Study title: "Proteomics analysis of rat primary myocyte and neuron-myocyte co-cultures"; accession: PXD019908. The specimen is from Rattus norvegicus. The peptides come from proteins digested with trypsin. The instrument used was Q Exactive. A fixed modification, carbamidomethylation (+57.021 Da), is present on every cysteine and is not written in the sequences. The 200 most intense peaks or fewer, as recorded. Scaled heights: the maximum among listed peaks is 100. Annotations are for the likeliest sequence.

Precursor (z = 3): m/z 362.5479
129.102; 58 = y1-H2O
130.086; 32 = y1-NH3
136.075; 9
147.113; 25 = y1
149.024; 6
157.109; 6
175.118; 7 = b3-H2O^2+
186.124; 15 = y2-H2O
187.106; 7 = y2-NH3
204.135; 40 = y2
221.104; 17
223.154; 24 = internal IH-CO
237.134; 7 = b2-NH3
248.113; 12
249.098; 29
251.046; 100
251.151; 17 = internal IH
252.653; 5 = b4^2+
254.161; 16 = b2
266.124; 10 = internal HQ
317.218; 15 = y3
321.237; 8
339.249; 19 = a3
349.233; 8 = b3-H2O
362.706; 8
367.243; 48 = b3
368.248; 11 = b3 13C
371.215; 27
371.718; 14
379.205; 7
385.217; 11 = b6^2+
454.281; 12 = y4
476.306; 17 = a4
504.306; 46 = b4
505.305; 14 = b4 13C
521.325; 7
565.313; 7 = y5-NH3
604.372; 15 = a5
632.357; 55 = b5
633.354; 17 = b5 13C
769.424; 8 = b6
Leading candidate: RPIHQHIGK
Match probability: 0.99
Elemental formula: C48H80N18O11
Precursor error: -3.2 ppm
Bond coverage: 7 of 8
Source protein: Latent-transforming growth factor beta-binding protein 1 (Ltbp1, Q00918)
Protein positions: 736-744
Taxon: Rattus norvegicus
Observed mass: 1084.622 Da
Order not fixed by the main ion series: R1-P2